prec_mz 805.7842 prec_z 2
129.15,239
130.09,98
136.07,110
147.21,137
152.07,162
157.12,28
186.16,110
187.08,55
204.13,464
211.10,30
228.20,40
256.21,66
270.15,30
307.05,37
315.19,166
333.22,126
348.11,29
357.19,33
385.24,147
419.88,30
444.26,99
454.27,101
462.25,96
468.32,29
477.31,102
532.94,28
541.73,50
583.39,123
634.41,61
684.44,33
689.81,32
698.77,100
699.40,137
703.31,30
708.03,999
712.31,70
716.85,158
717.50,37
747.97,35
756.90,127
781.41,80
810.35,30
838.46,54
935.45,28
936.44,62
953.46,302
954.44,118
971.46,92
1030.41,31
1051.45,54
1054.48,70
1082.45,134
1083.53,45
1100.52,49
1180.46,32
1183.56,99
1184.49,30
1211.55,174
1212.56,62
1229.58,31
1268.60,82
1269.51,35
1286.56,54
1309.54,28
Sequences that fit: unidentified

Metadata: Taxon: Mus musculus. Mass spectrometer used: Orbitrap Fusion Lumos. Expect fragment mass errors of up to 0.5 m/z.